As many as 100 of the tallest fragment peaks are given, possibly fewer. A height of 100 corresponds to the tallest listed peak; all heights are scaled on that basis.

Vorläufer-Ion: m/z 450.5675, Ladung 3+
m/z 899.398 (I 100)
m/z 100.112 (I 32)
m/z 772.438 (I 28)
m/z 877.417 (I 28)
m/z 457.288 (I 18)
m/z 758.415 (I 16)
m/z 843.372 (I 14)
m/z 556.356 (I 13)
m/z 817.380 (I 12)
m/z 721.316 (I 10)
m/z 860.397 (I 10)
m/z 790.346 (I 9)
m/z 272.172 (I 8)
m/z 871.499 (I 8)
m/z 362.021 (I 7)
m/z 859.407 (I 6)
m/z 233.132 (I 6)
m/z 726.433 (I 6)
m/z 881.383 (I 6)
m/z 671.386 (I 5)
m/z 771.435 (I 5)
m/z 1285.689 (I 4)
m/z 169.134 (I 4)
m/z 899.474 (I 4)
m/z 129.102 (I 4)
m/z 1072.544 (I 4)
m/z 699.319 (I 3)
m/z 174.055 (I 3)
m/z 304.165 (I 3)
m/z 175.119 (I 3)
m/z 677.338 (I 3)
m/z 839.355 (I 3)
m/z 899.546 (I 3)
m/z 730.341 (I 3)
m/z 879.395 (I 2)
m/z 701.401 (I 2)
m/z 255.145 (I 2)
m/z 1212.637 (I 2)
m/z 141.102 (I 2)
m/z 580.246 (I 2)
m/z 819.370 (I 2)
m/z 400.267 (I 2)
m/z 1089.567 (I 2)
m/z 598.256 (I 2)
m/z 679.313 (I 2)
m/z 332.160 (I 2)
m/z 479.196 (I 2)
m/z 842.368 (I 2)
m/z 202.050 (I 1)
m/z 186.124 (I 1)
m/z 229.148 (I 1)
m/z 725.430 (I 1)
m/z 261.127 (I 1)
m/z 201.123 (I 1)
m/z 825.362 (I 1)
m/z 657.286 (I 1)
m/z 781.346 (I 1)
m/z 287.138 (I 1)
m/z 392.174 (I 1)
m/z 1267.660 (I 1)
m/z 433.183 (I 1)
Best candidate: M[Oxidation]LW[Dioxidation]ISDVGKPR
Reliability: probable
PTMs: oxidation on M1 and dioxidation on W3 | Chemical formula: C59H96N16O18S | Calculated mass: 1348.6809 Da | From protein: Putative Copper resistance D domain protein (NCAV_1576, A0A2K5ASY5) | Residues whose order the peaks leave open: M1-L2
Assigned peaks:
175.119,y1
272.172,y2
400.267,y3
457.288,y4
229.148,y4²⁺
556.356,y5
671.386,y6
758.415,y7
871.499,y8
1089.567,y9
261.127,b2
479.196,b3
679.313,b5
255.145,y2-NH3
1072.544,y9-NH3
730.341,b6-CH4SO
233.132,a2

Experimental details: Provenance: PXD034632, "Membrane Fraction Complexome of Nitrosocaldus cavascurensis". Species: Candidatus Nitrosocaldus cavascurensis. Sample details: material: cell membrane fraction; medium: freshwater medium with 1 mM ammonium chloride and 1 mM pyruvate; setting: bioreactor batch culture at 68 °C, pH 7.0; extract: n-dodecyl-beta-D-maltoside solubilized membrane proteins, blue-native PAGE gel bands. The peptides come from proteins digested with trypsin. The instrument used was Q Exactive HF. These are deconvoluted peaks, so an ion of higher charge, the precursor included, can appear at its 1+ m/z.